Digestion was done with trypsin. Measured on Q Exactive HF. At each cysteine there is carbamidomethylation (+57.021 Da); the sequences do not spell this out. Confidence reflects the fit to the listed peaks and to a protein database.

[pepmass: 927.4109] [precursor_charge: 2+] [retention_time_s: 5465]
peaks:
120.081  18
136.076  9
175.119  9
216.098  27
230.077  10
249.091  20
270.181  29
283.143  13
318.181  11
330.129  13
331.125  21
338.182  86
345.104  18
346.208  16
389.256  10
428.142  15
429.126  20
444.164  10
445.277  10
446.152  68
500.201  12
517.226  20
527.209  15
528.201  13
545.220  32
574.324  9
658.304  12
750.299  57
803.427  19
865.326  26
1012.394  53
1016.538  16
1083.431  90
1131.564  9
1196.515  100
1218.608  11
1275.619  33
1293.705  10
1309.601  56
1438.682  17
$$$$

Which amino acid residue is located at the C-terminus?
That is arginine (R).

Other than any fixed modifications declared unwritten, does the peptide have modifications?
The answer is no.

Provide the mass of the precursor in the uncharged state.
Taking the proton mass 1.00728 off the m/z and then multiplying by 2 gives 1852.807 Da.

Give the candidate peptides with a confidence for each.
TNDDVILAFDCHDYR
ID confidence: firm
Other possibilities: n/a

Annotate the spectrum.
120.08	Imm-F
136.08	Imm-Y
175.12	y1
216.10	b2
230.08	int ND
330.13	int DDV
331.13	b3
338.18	y2
345.10	int NDD
428.14	b4-H2O
429.13	b4-NH3
446.15	b4
517.23	a5
527.21	b5-H2O
545.22	b5
658.30	b6
750.30	y5
865.33	y6
1012.39	y7
1083.43	y8
1196.52	y9
1309.60	y10
Probably co-isolated: VGLFYGSDGGVTQEVAQK (2+), giving b3 270.18, y3 346.21, y4 445.28, y7 803.43, y10 1016.54, y11 1131.56, y13 1275.62, y14 1438.68